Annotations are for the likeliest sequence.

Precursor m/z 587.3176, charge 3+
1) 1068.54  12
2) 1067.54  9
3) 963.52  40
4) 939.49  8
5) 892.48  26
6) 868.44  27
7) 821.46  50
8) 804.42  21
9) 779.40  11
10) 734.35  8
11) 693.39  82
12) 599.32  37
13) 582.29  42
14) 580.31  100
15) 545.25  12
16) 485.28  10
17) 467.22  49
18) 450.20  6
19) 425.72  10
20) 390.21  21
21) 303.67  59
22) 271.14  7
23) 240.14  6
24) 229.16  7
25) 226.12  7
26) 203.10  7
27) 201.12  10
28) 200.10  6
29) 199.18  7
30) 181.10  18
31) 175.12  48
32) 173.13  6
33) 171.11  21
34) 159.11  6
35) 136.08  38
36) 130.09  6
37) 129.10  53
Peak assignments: 175.12 (y1 +R), 467.22 (y3 +YE), 580.31 (y4 +L), 693.39 (y5 +I), 821.46 (y6 +Q), 892.48 (y7 +A), 963.52 (y8 +A), 485.28 (b4), 599.32 (b5 +N), 868.44 (b8 +PTA), 939.49 (b9 +A), 1067.54 (b10 +Q), 450.20 (y3-NH3), 804.42 (y6-NH3), 240.14 (b2-H2O), 582.29 (b5-NH3), 779.40 (b7-H2O), 390.21 (b7-H2O++), 425.72 (b8-H2O++), 200.10 (internal-AQ), 271.14 (internal-AAQ), 136.08 (immonium Y)
Candidate peptides: {"KENLNPTAAQILYER": "99%"}
PTMs: none | Elemental formula: C77H126N22O25 | Precursor mass error: +2.6 ppm | Explained intensity: 73% | Source protein: Single-stranded-DNA-specific exonuclease RecJ (recJ, A0AAX1K3K9) | Protein positions: 25-39 | Residues the ladder does not order: K1-L4, P6-T7, Y13-E14

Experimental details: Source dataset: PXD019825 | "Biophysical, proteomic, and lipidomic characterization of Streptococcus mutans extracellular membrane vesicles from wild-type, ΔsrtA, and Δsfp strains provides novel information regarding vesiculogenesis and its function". The biological source of the sample is Streptococcus mutans serotype C. Sample details: material: cytoplasmic membrane; medium: Terleckyj defined medium; genotype: wild type. Cleavage enzyme: trypsin. Data acquired on Q Exactive HF.